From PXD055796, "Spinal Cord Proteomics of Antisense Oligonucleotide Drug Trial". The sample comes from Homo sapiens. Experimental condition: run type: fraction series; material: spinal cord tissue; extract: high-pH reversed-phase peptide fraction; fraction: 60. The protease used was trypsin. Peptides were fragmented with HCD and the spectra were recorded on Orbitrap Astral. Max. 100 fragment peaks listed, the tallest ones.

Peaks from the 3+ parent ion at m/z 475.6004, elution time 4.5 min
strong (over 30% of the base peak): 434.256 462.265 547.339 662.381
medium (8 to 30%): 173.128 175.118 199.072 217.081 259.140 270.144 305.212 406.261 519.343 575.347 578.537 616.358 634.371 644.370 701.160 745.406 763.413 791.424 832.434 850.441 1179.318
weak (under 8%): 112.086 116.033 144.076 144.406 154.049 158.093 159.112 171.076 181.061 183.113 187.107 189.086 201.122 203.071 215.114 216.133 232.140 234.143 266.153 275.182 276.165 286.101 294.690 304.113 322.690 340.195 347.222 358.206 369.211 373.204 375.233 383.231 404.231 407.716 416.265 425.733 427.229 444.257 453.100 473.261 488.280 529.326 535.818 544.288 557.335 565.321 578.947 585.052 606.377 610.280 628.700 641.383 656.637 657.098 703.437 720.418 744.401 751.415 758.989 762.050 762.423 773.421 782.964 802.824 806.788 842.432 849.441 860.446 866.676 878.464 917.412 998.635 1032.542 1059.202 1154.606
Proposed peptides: {"(tmtpro)-EISESLSVTR": "99%"}
Protein: Collagen alpha-1(XXVIII) chain (COL28A1, Q2UY09) | Position in protein: 1018-1027 | Observed mass: 1423.779 Da
Peak annotations: 112.086 (immonium R-NH3), 158.093 (y1-NH3), 159.112 (internal SV-CO), 173.128 (internal IS-CO), 175.118 (y1), 183.113 (internal IS-H2O), 187.107 (internal SV), 189.086 (internal SE-CO), 199.072 (internal SE-H2O), 201.122 (internal IS), 217.081 (internal SE), 259.140 (y2-NH3), 276.165 (y2), 286.101 (internal SES-H2O), 304.113 (internal SES), 305.212 (whole tag), 322.690 (y6-H2O++), 358.206 (y3-NH3), 375.233 (y3), 406.261 (a1), 434.256 (b1), 444.257 (y4-H2O), 462.265 (y4), 519.343 (a2), 529.326 (b2-H2O), 547.339 (b2), 557.335 (y5-H2O), 575.347 (y5), 606.377 (a3), 616.358 (b3-H2O), 634.371 (b3), 644.370 (y6-H2O), 662.381 (y6), 745.406 (b4-H2O), 763.413 (b4), 791.424 (y7), 832.434 (b5-H2O), 850.441 (b5), 860.446 (y8-H2O), 1032.542 (b7-H2O)